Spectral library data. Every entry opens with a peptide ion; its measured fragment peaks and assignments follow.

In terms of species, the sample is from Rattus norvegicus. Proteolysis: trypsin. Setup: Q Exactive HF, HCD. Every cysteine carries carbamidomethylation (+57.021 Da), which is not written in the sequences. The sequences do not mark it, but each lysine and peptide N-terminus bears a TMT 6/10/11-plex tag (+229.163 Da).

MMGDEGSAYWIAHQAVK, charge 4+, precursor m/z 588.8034
[101.072,541] [imm Q];
[102.055,237] [imm E];
[110.072,472] [imm H];
[120.081,512];
[136.076,609] [imm Y];
[141.103,177];
[158.093,143];
[159.091,235] [imm W];
[169.097,129];
[175.119,157];
[183.149,176];
[186.088,194];
[200.103,298];
[212.103,244];
[216.725,194];
[216.766,187];
[218.162,212];
[218.185,234];
[230.171,621] [whole tag];
[243.109,203];
[247.130,159];
[248.181,284];
[271.140,138];
[284.125,179];
[297.119,138];
[297.190,179];
[312.119,268];
[312.178,166];
[314.146,169];
[361.207,484] [b1+];
[369.214,171];
[376.277,988] [y1+];
[400.793,145];
[406.254,141] [y5++];
[418.230,710];
[445.237,136];
[453.749,759];
[473.330,375];
[475.345,275] [y2+];
[480.267,193];
[537.832,143];
[546.385,275] [y3+];
[553.299,605];
[556.872,134];
[557.370,144];
[564.289,192];
[591.352,210] [y8++];
[593.350,938];
[650.393,128];
[664.302,364] [b4+];
[665.882,158];
[674.434,186] [y4+];
[677.372,180];
[721.411,999];
[752.438,166];
[791.438,168];
[793.341,132] [b5+];
[795.327,167];
[803.496,275];
[808.413,141];
[835.457,493];
[836.449,155] [y13-NH3++];
[906.492,502];
[1009.430,151]
Match probability: 99%

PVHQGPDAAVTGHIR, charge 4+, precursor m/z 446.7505
[101.072,159] [imm Q];
[110.072,812] [imm H];
[112.087,118] [imm R-NH3];
[115.087,99];
[158.093,157] [y1-NH3+];
[166.054,167];
[175.119,718] [y1+];
[213.086,90] [PD internal];
[213.135,193] [y3++];
[217.489,103];
[217.629,152];
[217.663,122];
[230.170,502] [whole tag];
[237.090,84];
[241.646,139] [y4++];
[248.181,148];
[270.108,86] [GPD internal];
[272.173,140];
[282.178,78] [b3++];
[284.123,91] [PDA internal];
[288.203,187] [y2+];
[290.691,77];
[292.168,146] [y5++];
[296.135,114] [TGH internal];
[343.015,87];
[346.210,172] [b4++];
[359.028,178];
[361.027,565];
[374.719,255] [b5++];
[376.276,299];
[398.296,113] [a2+];
[402.732,103];
[425.264,169] [y3+];
[426.296,356] [b2+];
[437.734,171];
[438.243,93];
[464.271,205] [y4-H2O+];
[472.247,121] [b7-NH3++];
[480.759,791] [b7++];
[482.284,525] [y4+];
[502.281,222];
[507.764,101] [b8-NH3++];
[513.335,81];
[516.278,861] [b8++];
[535.354,101] [a3+];
[543.284,104] [b9-NH3++];
[544.292,233];
[551.797,454] [b9++];
[563.350,370] [b3+];
[565.320,111] [y5-H2O+];
[566.311,88] [y5-NH3+];
[583.332,999] [y5+];
[657.379,138];
[682.403,220] [y6+];
[691.408,117] [b4+];
[721.376,82];
[728.412,107];
[736.382,94];
[737.375,132];
[738.372,189];
[740.346,80];
[741.355,86];
[748.428,98] [b5+];
[753.434,107] [y7+]
Match probability: 99%